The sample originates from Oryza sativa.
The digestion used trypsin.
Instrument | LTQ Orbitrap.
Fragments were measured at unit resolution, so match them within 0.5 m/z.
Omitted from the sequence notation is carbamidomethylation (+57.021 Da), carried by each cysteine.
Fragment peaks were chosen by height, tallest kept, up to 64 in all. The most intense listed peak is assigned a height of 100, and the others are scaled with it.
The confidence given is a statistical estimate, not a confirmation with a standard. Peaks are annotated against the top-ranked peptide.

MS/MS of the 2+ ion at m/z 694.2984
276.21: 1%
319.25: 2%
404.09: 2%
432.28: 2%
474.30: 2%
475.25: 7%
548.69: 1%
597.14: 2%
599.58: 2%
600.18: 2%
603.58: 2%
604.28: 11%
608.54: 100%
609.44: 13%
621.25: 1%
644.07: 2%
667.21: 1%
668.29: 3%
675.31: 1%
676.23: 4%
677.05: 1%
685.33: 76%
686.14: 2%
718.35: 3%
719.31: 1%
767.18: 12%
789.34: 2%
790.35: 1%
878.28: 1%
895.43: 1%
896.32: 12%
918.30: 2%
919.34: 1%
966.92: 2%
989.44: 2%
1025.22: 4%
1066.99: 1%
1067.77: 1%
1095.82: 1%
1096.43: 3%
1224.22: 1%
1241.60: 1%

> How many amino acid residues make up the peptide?
Residue count: 11.

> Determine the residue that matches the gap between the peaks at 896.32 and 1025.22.
The gap equals 128.90 and corresponds to glutamate (E), which has a residue mass of 129.04.

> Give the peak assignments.
- 474.30: b4-H2O
- 604.28: y5
- 685.33: parent-H2O^2
- 767.18: y6 or b6-NH3
- 896.32: y7
- 1025.22: y8
- 1096.43: y9

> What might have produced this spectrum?
#1 QYAEEYEAQEK [99%]

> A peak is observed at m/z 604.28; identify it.
m/z 604.28 is labelled y5, which refers to the last 5 residues (EAQEK), charge 1+.

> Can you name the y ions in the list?
y5, y7, y8 and y9.

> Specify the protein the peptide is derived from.
OSJNBa0035M09.3 protein (OSJNBa0035M09.3, Q7X8D0), residues 52 to 62; the same sequence is also encoded elsewhere (other genes: 1).

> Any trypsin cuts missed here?
Count: 0.